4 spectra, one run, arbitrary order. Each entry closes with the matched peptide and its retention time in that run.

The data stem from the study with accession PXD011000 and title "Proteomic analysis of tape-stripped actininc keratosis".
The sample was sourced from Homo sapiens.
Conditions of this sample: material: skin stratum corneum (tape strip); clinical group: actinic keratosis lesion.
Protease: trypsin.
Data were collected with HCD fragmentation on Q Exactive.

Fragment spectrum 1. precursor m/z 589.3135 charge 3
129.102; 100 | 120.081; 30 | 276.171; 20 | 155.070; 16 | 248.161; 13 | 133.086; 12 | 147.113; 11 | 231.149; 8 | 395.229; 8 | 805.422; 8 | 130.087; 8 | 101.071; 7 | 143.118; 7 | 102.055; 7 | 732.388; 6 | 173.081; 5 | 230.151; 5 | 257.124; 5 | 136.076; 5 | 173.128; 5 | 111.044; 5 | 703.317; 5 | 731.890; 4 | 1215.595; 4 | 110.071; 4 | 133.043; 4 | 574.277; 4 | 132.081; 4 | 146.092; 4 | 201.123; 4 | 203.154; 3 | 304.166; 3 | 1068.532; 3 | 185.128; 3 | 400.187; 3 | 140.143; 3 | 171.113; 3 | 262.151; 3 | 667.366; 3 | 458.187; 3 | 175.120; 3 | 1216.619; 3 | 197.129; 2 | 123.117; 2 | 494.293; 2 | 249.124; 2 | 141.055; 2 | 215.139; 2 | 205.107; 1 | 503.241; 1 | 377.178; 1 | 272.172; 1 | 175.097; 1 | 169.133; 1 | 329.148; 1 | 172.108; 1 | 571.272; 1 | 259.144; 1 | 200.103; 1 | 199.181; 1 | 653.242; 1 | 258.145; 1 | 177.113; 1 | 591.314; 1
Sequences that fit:
- (+57.02)-VFEGNRPTNSIVFTK 0.85
Interpreted peaks: a(1) at 129.102, imm(F) at 120.081, a(2) at 276.171, y(2) at 248.161, y(1) at 147.113, y(3) at 395.229, y(14)^2 at 805.422, y(1)-NH3 at 130.087, imm(E) at 102.055, y(13)^2 iso1 at 732.388, y(2)-H2O at 230.151, int. SI-CO at 173.128, y(13)^2 at 731.890, int. SI at 201.123, b(2) at 304.166, y(12)^2 at 667.366, y(4) at 494.293, int. FT at 249.124, b(10)-H2O^2 at 571.272
Elution time: 87.9 minutes

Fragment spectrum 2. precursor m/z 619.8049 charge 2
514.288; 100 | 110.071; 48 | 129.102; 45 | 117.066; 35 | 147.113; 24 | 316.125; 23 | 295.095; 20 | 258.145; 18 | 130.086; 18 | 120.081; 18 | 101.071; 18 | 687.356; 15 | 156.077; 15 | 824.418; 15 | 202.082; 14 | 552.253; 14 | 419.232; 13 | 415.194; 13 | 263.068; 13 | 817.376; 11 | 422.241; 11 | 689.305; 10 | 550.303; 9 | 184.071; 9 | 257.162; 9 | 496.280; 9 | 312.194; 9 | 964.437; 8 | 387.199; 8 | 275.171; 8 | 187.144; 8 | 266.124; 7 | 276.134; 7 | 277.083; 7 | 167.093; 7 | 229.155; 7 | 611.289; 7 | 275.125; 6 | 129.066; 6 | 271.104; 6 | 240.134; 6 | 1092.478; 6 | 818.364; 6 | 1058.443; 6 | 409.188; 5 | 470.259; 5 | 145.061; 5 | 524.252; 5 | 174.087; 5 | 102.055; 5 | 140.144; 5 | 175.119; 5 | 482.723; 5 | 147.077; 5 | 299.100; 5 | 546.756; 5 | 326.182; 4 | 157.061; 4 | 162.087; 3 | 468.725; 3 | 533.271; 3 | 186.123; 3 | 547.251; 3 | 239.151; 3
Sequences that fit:
- (+57.02)-SGNVHHQFQK 0.90
Interpreted peaks: imm(H) at 110.071, y(1)-H2O at 129.102, a(1) at 117.066, y(1) at 147.113, b(3) at 316.125, y(2)-NH3 at 258.145, y(1)-NH3 at 130.086, imm(F) at 120.081, imm(Q) at 101.071, y(5) at 687.356, y(6) at 824.418, b(2) at 202.082, b(5) at 552.253, b(4) at 415.194, b(7) at 817.376, y(3) at 422.241, b(6) at 689.305, y(4) at 550.303, b(2)-H2O at 184.071, y(2)-H2O at 257.162, b(8) at 964.437, a(4) at 387.199, y(2) at 275.171, int. HQ at 266.124, int. QF at 276.134, prec-NH3^2 at 611.289, int. HH at 275.125, b(7)^2 at 409.188, b(1) at 145.061, a(2) at 174.087, b(8)^2 at 482.723, b(3)-NH3 at 299.100, b(9)^2 at 546.756, y(4)-NH3 at 533.271
Elution time: 33.9 minutes

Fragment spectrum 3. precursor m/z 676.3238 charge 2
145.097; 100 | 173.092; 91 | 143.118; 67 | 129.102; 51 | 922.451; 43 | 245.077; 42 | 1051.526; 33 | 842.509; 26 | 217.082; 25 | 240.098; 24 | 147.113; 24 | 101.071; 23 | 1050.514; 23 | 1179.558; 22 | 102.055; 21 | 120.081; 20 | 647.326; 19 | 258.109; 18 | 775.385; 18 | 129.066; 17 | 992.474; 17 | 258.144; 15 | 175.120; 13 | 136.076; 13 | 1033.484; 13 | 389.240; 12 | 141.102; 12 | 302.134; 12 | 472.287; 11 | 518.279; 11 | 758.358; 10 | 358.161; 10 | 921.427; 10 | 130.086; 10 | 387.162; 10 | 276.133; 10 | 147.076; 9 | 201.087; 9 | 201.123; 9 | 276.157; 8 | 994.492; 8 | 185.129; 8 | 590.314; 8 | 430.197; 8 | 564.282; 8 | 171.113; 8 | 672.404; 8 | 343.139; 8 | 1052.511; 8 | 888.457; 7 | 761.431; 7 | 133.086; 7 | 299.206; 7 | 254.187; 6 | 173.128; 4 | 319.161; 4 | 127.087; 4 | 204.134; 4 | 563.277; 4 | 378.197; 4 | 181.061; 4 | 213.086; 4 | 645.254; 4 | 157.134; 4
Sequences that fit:
- TAEQFQEELEK 0.99
Interpreted peaks: a(2) at 145.097, b(2) at 173.092, y(1)-H2O at 129.102, y(7) at 922.451, int. EQ-H2O at 240.098, y(1) at 147.113, imm(Q) at 101.071, y(8) at 1050.514, y(9) at 1179.558, imm(E) at 102.055, imm(F) at 120.081, y(5) at 647.326, int. EQ at 258.109, y(6) at 775.385, y(2)-H2O at 258.144, y(8)-NH3 at 1033.484, y(3) at 389.240, b(3) at 302.134, y(4) at 518.279, y(6)-NH3 at 758.358, y(1)-NH3 at 130.086, int. QF at 276.133, int. AE at 201.087, y(2) at 276.157, b(4) at 430.197
Elution time: 73.0 minutes

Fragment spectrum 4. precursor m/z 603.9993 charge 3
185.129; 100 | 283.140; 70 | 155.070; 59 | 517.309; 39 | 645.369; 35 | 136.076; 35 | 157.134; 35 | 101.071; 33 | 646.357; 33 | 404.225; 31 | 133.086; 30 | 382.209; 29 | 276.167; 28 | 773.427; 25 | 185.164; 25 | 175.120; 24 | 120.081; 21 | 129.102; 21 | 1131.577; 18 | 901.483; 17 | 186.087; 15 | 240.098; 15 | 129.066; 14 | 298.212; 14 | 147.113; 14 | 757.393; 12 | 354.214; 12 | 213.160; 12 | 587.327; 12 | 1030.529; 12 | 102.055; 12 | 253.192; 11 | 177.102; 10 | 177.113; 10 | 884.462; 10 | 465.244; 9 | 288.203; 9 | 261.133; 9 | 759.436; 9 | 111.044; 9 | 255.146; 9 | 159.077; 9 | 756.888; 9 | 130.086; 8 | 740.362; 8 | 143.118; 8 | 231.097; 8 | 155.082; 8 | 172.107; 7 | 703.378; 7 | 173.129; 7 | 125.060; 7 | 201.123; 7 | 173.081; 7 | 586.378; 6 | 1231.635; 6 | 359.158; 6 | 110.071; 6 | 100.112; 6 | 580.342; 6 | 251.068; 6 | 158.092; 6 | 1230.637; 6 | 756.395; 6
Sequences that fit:
- IAIPGQVTEQQQLQTR 0.99
Interpreted peaks: b(2) at 185.129, int. PGQ at 283.140, y(4) at 517.309, y(5) at 645.369, a(2) at 157.134, imm(Q) at 101.071, y(3) at 404.225, int. PGQV at 382.209, y(2) at 276.167, y(6) at 773.427, y(1) at 175.120, y(9) at 1131.577, y(7) at 901.483, b(3) at 298.212, y(13)^2 iso1 at 757.393, y(8) at 1030.529, imm(E) at 102.055, y(7)-NH3 at 884.462, y(13)^2 at 756.888, y(10) iso1 at 1231.635, int. TEQ at 359.158, b(6) at 580.342, y(1)-NH3 at 158.092, y(10) at 1230.637, y(6)-NH3 at 756.395
Elution time: 89.4 minutes